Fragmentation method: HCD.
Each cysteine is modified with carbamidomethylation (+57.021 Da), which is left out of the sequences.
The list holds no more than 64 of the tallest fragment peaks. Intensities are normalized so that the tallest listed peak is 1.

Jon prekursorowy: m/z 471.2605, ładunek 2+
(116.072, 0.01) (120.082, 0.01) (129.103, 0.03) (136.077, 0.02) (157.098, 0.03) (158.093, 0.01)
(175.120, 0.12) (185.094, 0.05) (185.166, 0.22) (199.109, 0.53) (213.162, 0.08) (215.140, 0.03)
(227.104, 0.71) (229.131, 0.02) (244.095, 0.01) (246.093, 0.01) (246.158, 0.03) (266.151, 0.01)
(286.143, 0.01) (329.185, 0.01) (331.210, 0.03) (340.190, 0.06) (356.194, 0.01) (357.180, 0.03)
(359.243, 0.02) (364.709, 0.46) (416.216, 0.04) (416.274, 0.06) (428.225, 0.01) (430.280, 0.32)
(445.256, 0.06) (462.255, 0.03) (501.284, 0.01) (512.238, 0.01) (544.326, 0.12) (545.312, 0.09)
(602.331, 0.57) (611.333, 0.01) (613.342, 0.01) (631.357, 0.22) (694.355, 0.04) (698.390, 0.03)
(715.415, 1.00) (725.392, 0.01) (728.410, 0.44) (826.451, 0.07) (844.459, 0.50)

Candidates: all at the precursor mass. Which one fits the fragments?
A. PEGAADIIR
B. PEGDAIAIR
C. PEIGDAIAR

(C)
Matching b and y ions: 4 for A, 5 for B and 11 for C.

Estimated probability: 0.99
Peak labels: 715.42 = y7, 227.10 = b2, 602.33 = y6, 199.11 = a2, 844.46 = y8, 430.28 = y4, 175.12 = y1, 545.31 = y5, 826.45 = y8-H2O, 340.19 = b3, 246.16 = y2, 357.18 = internal-IGDA, 462.26 = precursor-H2O^2, 698.39 = y7-NH3, 359.24 = y3, 229.13 = y2-NH3, 244.10 = internal-GDA, 158.09 = y1-NH3, 512.24 = b5, 286.14 = internal-IGD